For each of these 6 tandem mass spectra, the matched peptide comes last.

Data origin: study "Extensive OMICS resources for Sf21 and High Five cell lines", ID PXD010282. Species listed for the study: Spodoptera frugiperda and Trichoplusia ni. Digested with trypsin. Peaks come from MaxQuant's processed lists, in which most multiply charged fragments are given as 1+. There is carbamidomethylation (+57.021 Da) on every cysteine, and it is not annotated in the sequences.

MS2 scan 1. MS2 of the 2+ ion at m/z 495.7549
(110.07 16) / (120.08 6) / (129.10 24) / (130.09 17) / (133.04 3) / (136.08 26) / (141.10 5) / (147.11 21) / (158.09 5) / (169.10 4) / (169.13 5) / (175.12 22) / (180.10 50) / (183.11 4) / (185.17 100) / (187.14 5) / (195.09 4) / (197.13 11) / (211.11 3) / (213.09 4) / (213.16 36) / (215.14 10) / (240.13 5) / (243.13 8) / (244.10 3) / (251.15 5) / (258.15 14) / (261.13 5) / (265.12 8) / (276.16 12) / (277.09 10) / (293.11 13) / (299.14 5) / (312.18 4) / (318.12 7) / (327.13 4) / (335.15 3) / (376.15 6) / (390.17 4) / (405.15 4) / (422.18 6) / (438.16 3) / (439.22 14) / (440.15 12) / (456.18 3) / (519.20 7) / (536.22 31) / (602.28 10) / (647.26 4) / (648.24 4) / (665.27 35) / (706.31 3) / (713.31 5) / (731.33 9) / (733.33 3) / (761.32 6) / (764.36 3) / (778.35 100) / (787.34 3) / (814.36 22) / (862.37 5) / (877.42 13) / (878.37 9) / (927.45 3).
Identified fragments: imm. C(cam) = 133.04; y1-NH3 = 158.09; y1 = 175.12; a2 = 185.17; b2 = 213.16; LE-CO internal = 215.14; LE internal = 243.13; y2-NH3 = 318.12; y2 = 335.15; y3-NH3 = 405.15; y3 = 422.18; y4-NH3 = 519.20; y4 = 536.22; y5-H2O = 647.26; y5-NH3 = 648.24; y5 = 665.27; y6-NH3 = 761.32; y6 = 778.35; y7 = 877.42
Best candidate: IVLENSCR (confidence 0.99)
Formula: C40H71N13O14S | Precursor error: -1.2 ppm

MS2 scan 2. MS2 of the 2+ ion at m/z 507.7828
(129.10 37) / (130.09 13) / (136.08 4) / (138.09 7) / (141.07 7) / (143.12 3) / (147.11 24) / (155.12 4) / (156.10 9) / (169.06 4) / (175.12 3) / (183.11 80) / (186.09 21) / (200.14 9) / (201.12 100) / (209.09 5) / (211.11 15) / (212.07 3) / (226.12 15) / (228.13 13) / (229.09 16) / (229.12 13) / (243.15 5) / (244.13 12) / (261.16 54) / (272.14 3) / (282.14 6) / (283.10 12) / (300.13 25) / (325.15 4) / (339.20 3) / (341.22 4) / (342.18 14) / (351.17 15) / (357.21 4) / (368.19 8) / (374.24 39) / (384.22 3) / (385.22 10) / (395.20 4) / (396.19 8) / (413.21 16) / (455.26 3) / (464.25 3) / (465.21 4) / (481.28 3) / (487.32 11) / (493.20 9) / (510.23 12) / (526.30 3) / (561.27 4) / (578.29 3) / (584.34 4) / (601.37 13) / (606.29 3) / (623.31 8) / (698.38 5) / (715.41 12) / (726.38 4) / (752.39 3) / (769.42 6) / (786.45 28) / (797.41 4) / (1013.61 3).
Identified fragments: y1-H2O = 129.10; y1-NH3 = 130.09; y1 = 147.11; AN internal = 186.09; NI-CO internal = 200.14; a2 = 201.12; b2-H2O = 211.11; NI internal = 228.13; NN internal = 229.09; b2 = 229.12; y2-H2O = 243.15; y2-NH3 = 244.13; y2 = 261.16; b3-H2O = 282.14; ANN internal = 300.13; NIL internal = 341.22; NNI internal = 342.18; y3-NH3 = 357.21; y3 = 374.24; b4-H2O = 396.19; ANNI internal = 413.21; NNIL internal = 455.26; y4 = 487.32; b5-H2O = 510.23; y5-NH3 = 584.34; y5 = 601.37; b6-H2O = 623.31; y6-NH3 = 698.38; y6 = 715.41; y7-NH3 = 769.42; y7 = 786.45
Best candidate: EVANNILNK (confidence 0.99)
Formula: C43H75N13O15 | Precursor error: +0.5 ppm

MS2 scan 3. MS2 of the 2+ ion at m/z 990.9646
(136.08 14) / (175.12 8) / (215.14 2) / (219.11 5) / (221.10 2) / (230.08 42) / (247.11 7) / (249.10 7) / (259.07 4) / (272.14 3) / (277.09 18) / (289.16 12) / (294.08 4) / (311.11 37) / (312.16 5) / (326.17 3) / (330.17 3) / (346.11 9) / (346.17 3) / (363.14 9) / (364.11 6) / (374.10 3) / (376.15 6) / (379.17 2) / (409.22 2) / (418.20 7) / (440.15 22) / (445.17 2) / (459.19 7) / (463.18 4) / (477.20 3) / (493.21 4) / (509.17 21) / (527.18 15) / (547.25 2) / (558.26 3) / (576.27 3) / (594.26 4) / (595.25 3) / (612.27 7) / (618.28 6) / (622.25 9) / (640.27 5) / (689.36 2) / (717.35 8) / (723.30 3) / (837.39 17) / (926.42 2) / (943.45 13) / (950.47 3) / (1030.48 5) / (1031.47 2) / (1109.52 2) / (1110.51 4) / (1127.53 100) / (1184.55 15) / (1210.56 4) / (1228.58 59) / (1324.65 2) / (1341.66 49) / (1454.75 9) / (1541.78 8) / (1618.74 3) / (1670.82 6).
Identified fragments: imm. Y = 136.08; y1 = 175.12; IT internal = 215.14; b2-CH4SO = 247.11; M[Oxidation]E-H2O internal = 259.07; y2-NH3 = 272.14; M[Oxidation]E internal = 277.09; y2 = 289.16; b2 = 311.11; ESI-H2O internal = 312.16; PEV internal = 326.17; ESI internal = 330.17; M[Oxidation]ES-H2O internal = 346.11; M[Oxidation]ES internal = 364.11; b3-CH4SO = 376.15; y3 = 418.20; b3 = 440.15; b4-CH4SO = 463.18; M[Oxidation]ESI internal = 477.20; b4-H2O = 509.17; b4 = 527.18; y4 = 547.25; b5-CH4SO = 576.27; a5 = 612.27; y5 = 618.28; b5-H2O = 622.25; b5 = 640.27; y6 = 717.35; y8-NH3 = 926.42; y8 = 943.45; y9 = 1030.48; y10-H2O = 1109.52; y10-NH3 = 1110.51; y10 = 1127.53; y11-H2O = 1210.56; y11 = 1228.58; y12-NH3 = 1324.65; y12 = 1341.66; y13 = 1454.75; y14 = 1541.78; y15 = 1670.82
Best candidate: YM[Oxidation]ESIITPSPEVAEENR (confidence 0.99)
Formula: C84H133N21O32S | Precursor error: +0.0 ppm

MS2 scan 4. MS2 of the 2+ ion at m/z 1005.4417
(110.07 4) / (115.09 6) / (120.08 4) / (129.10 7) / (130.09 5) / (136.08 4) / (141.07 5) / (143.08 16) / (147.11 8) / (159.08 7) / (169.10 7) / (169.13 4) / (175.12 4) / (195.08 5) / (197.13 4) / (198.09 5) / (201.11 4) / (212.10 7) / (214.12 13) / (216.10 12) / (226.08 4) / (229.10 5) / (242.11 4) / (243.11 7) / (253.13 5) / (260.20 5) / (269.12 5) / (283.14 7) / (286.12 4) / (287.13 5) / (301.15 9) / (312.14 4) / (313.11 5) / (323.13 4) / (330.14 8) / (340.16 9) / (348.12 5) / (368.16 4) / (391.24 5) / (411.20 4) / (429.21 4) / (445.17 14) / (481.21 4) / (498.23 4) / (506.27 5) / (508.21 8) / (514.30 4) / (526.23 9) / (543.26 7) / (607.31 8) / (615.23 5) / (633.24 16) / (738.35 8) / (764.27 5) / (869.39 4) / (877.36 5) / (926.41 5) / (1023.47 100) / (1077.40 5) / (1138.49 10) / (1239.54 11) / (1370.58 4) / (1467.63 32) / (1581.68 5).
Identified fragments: a2 = 115.09; y1-H2O = 129.10; y1-NH3 = 130.09; AS-H2O internal = 141.07; b2 = 143.08; y1 = 147.11; AS internal = 159.08; SQ-H2O internal = 198.09; PM-CO internal = 201.11; NP internal = 212.10; b3 = 214.12; SQ internal = 216.10; PM internal = 229.10; QN internal = 243.11; y2 = 260.20; ASQ-H2O internal = 269.12; b4-H2O = 283.14; PGM internal = 286.12; ASQ internal = 287.13; b4 = 301.15; SQN internal = 330.14; QNP internal = 340.16; MTD internal = 348.12; y3 = 391.24; b5-H2O = 411.20; b5 = 429.21; PMTD internal = 445.17; y4 = 506.27; b6-NH3 = 526.23; b6 = 543.26; y5 = 607.31; PGMMTD internal = 633.24; y6 = 738.35; y7 = 869.39; y8 = 926.41; y9 = 1023.47; y10 = 1138.49; y11 = 1239.54; y12 = 1370.58; y13 = 1467.63; y14 = 1581.68
Best candidate: AAASQNPMTDPGMMTDMLK (confidence 0.99)
Formula: C81H136N22O29S4 | Precursor error: -1.9 ppm

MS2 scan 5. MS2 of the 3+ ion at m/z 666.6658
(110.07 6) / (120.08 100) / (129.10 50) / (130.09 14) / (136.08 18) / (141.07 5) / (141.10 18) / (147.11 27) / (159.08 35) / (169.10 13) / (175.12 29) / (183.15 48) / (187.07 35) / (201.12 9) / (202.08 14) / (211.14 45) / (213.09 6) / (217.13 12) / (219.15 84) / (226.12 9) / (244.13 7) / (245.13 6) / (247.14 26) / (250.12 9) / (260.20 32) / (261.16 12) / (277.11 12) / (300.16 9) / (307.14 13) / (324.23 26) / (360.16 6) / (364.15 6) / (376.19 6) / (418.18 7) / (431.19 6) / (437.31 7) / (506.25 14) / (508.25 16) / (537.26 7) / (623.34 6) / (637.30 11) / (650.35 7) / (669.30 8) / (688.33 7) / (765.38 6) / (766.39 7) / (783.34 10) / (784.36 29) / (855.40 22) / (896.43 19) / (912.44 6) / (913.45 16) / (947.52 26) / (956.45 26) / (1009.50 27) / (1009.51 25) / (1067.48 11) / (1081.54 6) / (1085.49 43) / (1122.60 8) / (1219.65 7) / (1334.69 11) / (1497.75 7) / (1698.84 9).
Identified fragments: imm. F = 120.08; y1-H2O = 129.10; y1-NH3 = 130.09; imm. Y = 136.08; y1 = 147.11; a2 = 159.08; b2 = 187.07; y2 = 260.20; b3 = 300.16; FDL internal = 376.19; y5 = 623.34; b13^2+ = 688.33; y8 = 947.52; y12 = 1334.69; y13 = 1497.75; y15 = 1698.84
Best candidate: DALSNYGSDKPNLTFDLK (confidence 0.90)
Formula: C88H136N22O31 | Precursor error: +0.7 ppm

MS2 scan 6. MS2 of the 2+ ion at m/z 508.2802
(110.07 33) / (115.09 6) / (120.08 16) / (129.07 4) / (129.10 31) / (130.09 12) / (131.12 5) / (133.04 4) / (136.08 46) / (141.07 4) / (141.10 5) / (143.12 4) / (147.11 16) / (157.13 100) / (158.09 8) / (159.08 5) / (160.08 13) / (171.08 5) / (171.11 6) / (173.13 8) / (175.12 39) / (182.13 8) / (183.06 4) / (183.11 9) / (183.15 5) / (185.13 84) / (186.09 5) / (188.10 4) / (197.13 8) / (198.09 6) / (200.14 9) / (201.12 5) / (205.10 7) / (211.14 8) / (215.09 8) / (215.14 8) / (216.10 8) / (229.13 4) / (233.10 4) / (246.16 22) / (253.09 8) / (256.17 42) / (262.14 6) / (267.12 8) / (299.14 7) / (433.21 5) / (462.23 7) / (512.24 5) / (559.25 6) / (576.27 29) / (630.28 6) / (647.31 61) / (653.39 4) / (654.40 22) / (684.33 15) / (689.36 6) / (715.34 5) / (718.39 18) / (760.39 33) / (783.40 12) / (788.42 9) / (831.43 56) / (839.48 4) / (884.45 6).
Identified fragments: a2 = 157.13; y1-NH3 = 158.09; y1 = 175.12; b2 = 185.13; AN internal = 186.09; y2-NH3 = 229.13; y2 = 246.16; b3 = 256.17; y4 = 462.23; y5-NH3 = 559.25; y5 = 576.27; y6-NH3 = 630.28; y6 = 647.31; y7 = 760.39; y8 = 831.43
Best candidate: ALALANSEAR (confidence 0.99)
Formula: C42H74N14O15 | Precursor error: +0.0 ppm